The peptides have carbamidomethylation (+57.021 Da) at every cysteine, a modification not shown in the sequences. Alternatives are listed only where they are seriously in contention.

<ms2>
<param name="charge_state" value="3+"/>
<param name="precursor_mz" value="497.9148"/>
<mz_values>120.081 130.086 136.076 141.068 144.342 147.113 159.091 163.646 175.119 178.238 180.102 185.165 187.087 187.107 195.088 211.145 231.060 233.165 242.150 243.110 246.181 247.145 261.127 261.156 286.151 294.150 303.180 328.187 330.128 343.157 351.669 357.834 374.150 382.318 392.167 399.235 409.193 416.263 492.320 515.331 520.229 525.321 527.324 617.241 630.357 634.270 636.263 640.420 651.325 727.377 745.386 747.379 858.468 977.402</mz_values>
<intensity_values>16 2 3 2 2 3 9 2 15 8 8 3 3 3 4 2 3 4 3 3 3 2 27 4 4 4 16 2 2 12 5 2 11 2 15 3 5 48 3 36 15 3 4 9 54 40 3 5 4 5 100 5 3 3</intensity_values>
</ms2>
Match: IM(ox)MQNIDDVLQR
Probability: 0.98
PTMs: oxidation on M2 | Elemental formula: C61H106N18O21S2 | Monoisotopic mass: 1490.7221 Da | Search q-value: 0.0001 | Residues the ladder does not order: I1-M2
Interpreted peaks: 745.39 y6; 630.36 y5; 416.26 y3; 634.27 b5; 515.33 y4; 261.13 b2; 303.18 y2; 520.23 b4; 175.12 y1; 392.17 b3; 374.15 int. MQN; 617.24 b5-NH3; 727.38 y6-H2O; 286.15 y2-NH3; 231.06 int. DD; 399.24 y3-NH3; 858.47 y7; 243.11 int. QN; 977.40 b8; 242.15 int. LQ; 330.13 int. DDV; 328.19 int. DVL

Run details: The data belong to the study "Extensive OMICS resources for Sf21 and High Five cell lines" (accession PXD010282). The study's record names Spodoptera frugiperda and Trichoplusia ni. Protease used: trypsin. Charge deconvolution was applied to those fragments whose charge was readable.